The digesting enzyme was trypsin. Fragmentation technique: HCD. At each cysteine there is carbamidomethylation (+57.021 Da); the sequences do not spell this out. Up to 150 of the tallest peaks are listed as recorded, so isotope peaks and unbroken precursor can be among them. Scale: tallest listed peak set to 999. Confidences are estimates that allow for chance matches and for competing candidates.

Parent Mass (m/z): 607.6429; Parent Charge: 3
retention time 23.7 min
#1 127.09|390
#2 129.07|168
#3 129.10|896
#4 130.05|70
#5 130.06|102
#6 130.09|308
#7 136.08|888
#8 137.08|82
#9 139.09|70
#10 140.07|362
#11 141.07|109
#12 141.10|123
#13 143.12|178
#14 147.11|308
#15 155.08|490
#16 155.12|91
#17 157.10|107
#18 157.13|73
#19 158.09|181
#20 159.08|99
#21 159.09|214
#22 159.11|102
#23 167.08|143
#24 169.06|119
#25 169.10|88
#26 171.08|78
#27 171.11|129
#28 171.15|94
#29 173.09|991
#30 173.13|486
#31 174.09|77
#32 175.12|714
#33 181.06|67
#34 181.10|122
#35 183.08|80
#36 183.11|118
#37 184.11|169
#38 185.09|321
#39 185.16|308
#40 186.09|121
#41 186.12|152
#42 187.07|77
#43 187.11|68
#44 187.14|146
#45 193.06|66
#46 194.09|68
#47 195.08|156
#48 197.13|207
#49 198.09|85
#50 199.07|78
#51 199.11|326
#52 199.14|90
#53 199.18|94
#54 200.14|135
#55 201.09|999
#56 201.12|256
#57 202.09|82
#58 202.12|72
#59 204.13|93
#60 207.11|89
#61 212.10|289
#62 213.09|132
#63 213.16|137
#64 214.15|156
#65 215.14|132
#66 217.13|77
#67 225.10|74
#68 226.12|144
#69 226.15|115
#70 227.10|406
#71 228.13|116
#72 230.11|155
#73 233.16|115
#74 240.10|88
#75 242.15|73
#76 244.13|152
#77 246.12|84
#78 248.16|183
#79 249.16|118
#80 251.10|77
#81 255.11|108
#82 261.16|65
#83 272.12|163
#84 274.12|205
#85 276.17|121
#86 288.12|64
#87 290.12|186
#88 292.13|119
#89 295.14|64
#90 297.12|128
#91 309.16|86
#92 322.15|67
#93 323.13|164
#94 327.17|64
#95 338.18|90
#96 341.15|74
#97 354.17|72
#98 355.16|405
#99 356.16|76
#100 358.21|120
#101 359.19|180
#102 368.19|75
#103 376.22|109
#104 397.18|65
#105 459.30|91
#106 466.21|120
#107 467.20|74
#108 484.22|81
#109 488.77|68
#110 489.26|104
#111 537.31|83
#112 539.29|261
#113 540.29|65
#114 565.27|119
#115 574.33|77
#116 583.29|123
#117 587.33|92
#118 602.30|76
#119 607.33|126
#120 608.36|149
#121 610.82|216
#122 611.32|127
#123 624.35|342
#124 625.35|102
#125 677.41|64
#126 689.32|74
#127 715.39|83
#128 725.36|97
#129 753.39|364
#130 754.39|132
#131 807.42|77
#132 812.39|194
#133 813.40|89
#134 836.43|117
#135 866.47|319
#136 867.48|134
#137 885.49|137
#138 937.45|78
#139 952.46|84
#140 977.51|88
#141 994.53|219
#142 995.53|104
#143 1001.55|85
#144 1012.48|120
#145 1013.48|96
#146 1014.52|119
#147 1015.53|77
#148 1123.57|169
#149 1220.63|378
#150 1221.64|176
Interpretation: QTQGSVPEQLESAKYR
Posterior probability: 0.99
Modifications: none
Calculated mass: 1819.9064 Da
Precursor error: +0.2 ppm
Explained intensity: 28%
Bond coverage: 10 of 15
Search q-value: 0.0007
Neutral mass: 1819.907 Da
Order not fixed by the main ion series: Q1-T2, Q3-V6, A13-K14
Identified fragments:
175.12 → y1
338.18 → y2
537.31 → y4
624.35 → y5
753.39 → y6
866.47 → y7
994.53 → y8
1123.57 → y9
1220.63 → y10
610.82 → y10^2
230.11 → b2
158.09 → y1-NH3
368.19 → y6-H2O^2
977.51 → y8-NH3
488.77 → y8-H2O^2
489.26 → y8-NH3^2
602.30 → y10-NH3^2
212.10 → b2-H2O
213.09 → b2-NH3
341.15 → b3-NH3
397.18 → b4-H2O
484.22 → b5-H2O
583.29 → b6-H2O
202.12 → a2
226.12 → int. GSV-H2O
244.13 → int. GSV
288.12 → int. ESA
355.16 → int. PEQ
136.08 → imm. Y
137.08 → imm. Y M+1
356.16 → int. PEQ M+1
611.32 → y10^2 M+1
625.35 → y5 M+1
754.39 → y6 M+1
867.48 → y7 M+1
995.53 → y8 M+1
1221.64 → y10 M+1